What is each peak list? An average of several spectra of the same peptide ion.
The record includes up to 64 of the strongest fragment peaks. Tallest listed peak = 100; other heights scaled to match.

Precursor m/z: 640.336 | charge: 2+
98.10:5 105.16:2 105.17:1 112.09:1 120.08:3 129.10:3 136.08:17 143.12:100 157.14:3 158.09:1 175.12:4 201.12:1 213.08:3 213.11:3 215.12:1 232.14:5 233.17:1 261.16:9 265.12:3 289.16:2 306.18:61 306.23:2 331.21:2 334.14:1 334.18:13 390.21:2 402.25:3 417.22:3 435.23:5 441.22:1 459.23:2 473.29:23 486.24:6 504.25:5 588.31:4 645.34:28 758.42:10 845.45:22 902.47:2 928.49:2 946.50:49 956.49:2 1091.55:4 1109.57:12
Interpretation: [Carbamidomethyl]-LYTSLGDAAVGR, almost certain
Mods: carbamidomethylation on the N-terminus; Formula: C55H90N16O19; Share of listed intensity explained: 87%; Species: Escherichia coli; Order not fixed by the main ion series: none
Identified fragments: 175.12 y1; 232.14 y2; 331.21 y3; 402.25 y4; 473.29 y5; 588.31 y6; 645.34 y7; 758.42 y8; 845.45 y9; 946.50 y10; 1109.57 y11; 334.18 b2; 435.23 b3; 158.09 y1-NH3; 215.12 y2-NH3; 928.49 y10-H2O; 1091.55 y11-H2O; 417.22 b3-H2O; 504.25 b4-H2O; 143.12 a1; 306.18 a2; 201.12 int SL; 265.12 int YT; 112.09 R-NH3 immonium; 136.08 Y immonium

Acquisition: The origin of the sample is Escherichia coli. Acquired with HCD fragmentation.